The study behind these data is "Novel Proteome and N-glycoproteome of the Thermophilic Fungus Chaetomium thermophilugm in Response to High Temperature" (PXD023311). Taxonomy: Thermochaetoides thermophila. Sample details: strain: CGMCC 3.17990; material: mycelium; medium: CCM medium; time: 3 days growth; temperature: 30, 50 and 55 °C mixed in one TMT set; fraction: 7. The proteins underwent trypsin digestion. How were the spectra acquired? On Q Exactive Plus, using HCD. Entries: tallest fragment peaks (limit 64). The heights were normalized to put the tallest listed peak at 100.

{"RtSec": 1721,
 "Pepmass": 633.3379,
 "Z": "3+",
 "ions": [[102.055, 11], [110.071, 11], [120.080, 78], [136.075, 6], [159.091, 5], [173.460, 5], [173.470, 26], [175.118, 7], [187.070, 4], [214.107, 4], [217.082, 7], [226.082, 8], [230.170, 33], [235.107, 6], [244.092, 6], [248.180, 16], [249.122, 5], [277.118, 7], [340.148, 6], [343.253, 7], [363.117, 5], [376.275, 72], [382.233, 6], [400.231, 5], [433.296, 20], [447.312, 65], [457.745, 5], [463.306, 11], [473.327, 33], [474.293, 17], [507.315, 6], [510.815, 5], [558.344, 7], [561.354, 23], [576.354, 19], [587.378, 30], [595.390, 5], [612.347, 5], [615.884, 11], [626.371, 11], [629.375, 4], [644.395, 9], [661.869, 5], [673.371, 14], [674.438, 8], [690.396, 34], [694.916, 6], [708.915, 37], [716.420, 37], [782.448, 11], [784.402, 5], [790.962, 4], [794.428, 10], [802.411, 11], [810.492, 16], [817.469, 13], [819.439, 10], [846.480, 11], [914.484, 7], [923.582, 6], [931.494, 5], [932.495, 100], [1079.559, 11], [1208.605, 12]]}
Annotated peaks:
mz,ion
376.275,y(1) +K[+229.1629]
447.312,y(2) +A
576.354,y(3) +E
690.396,y(4) +N
819.439,y(5) +E
343.253,b(1) +[+229.1629]-L
474.293,b(2) +M
587.378,b(3) +L
716.420,b(4) +E
817.469,b(5) +T
932.495,b(6) +D
1079.559,b(7) +F
1208.605,b(8) +E
558.344,y(3)-H2O
673.371,y(4)-NH3
802.411,y(5)-NH3
914.484,b(6)-H2O
217.082,internal TD
226.082,internal EN-H2O
244.092,internal EN
249.122,internal FE-CO
277.118,internal FE
102.055,Imm-E
120.080,Imm-F
230.170,tag ion
Shortlist:
1. [+229.1629]-LMLETDFENEAK[+229.1629], near certain
Mods: a TMT 6/10/11-plex tag on the N-terminus and a TMT 6/10/11-plex tag on K12
Monoisotopic mass: 1896.9909 Da
Intensity explained: 62%
Backbone bonds with an ion: 11 of 11
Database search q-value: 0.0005
Protein's organism: Chaetomium thermophilum
Order not fixed by the main ion series: none